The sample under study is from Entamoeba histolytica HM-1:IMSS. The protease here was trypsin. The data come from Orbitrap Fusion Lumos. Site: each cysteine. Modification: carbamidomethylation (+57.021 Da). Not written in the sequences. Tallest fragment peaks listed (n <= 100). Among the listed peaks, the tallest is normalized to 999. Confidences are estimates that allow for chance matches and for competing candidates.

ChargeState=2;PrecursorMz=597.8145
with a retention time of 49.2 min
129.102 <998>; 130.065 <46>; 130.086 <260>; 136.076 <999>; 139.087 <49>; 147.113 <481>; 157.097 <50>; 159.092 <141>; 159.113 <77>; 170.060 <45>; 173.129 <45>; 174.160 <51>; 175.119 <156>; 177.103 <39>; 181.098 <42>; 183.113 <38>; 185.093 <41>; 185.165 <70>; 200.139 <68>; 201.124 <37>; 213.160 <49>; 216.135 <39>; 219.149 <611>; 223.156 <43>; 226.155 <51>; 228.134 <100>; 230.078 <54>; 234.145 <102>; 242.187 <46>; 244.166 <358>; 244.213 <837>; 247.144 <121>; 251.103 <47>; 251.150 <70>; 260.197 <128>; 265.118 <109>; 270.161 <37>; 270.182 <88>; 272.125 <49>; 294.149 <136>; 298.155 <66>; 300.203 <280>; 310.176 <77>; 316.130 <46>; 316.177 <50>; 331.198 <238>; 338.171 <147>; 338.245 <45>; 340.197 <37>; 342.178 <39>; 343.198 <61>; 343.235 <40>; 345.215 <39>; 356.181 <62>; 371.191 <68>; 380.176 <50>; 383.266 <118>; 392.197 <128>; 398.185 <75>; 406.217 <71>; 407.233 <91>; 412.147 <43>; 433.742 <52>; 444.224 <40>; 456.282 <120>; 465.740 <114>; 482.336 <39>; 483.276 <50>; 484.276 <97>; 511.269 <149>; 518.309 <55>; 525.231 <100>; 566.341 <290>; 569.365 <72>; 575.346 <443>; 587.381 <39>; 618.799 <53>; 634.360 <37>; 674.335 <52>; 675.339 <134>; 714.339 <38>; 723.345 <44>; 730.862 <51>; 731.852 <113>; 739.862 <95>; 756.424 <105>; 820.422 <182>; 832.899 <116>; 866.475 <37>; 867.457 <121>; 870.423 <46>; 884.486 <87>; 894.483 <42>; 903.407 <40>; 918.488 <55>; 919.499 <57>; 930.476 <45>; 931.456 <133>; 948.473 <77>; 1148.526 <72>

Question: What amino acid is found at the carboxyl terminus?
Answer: K (lysine).

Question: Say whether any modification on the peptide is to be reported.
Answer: Yes, the peptide bears oxidation on M9.

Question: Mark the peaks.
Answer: 147.113 y(1) +K | 294.149 y(2) +M(+15.99) | 407.233 y(3) +L | 634.360 y(5) +NI | 820.422 y(7) +GE | 247.144 b(2) +FV | 129.102 y(1)-H2O | 130.086 y(1)-NH3 | 343.235 y(3)-CH4SO | 756.424 y(7)-CH4SO | 884.486 y(8)-CH4SO | 930.476 y(8)-H2O | 931.456 y(8)-NH3 | 465.740 y(8)-H2O++ | 219.149 a(2)

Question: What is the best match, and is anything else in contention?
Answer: FVQGENILM(+15.99)K (0.99)